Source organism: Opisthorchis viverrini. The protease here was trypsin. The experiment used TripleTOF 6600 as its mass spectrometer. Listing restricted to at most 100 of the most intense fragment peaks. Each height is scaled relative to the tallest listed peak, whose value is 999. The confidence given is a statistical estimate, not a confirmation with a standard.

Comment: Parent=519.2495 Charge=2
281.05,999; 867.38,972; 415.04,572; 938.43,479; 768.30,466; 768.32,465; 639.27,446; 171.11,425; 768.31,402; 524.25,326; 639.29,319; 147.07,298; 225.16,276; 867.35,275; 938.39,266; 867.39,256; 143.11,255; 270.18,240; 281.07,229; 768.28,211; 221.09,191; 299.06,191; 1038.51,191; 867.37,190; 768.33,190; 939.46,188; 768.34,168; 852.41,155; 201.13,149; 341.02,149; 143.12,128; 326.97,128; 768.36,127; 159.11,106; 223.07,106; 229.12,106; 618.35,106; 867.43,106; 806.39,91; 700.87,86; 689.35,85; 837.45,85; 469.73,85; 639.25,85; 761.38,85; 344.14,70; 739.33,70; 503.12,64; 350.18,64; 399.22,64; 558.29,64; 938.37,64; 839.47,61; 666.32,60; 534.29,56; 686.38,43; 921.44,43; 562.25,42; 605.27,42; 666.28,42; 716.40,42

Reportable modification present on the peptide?
No, none to report.

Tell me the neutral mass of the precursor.
1036.484 Da, which is the difference m/z − 1.00728 multiplied by 2.

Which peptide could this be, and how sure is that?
{"VAVEDFSDR": "confident, 99%"}

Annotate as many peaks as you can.
y4 at 524.25 | y5 at 639.27 | y6 at 768.31 | y7 at 867.39 | y8 at 938.43 | b2 at 171.11 | b3 at 270.18 | b4 at 399.22 | a2 at 143.11 | internal VED at 344.14

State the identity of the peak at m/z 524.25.
The signal at m/z 524.25 is annotated y4: the last 4 residues (FSDR), charge 1+.

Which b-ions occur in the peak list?
b2, b3 and b4.